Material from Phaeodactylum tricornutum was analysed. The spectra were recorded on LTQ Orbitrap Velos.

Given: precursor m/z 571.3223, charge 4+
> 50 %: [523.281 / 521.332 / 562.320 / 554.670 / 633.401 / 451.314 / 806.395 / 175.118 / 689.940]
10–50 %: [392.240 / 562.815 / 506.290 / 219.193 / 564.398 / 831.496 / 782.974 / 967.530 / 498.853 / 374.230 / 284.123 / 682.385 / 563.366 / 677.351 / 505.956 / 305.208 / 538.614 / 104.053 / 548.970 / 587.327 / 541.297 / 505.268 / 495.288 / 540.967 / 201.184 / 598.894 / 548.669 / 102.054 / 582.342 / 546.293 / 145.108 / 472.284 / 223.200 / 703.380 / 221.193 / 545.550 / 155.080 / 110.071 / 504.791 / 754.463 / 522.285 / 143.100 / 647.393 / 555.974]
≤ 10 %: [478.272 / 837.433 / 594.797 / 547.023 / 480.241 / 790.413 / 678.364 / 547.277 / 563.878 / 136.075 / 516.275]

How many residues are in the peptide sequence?
The peptide is 12 residues long.

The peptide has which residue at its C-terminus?
That is lysine (K).

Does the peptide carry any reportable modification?
Yes, this peptide carries an iTRAQ 8-plex tag on the N-terminus, phosphorylation on S7, an iTRAQ 8-plex tag on K10 and an iTRAQ 8-plex tag on K12.

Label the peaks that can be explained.
451.314 -> y1 +K[+304.2054], 564.398 -> y2 +L, 498.853 -> y3²⁺ +K[+304.2054], 563.366 -> y4²⁺ +E, 598.894 -> y5²⁺ +A, 682.385 -> y6²⁺ +S[+79.9663], 587.327 -> y10³⁺, 392.240 -> b1 +[+304.2054]-S, 523.281 -> b2 +M, 677.351 -> b4 +PG, 806.395 -> b5 +E, 633.401 -> y6-H3PO4²⁺, 689.940 -> y7-H3PO4²⁺, 754.463 -> y8-H3PO4²⁺, 782.974 -> y9-H3PO4²⁺, 831.496 -> y10-H3PO4²⁺, 505.268 -> b2-H2O, 495.288 -> a2, 155.080 -> int(PG), 284.123 -> int(PGE), 102.054 -> imm E, 104.053 -> imm M, 305.208 -> whole tag, 563.878 -> y4²⁺+i, 678.364 -> b4+i

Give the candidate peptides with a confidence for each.
[+304.2054]-SMPGEIS[+79.9663]AEK[+304.2054]LK[+304.2054]
Conf.: 99%

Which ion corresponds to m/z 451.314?
You are looking at y1 at m/z 451.314, which corresponds to the last residue (K), charge 1+.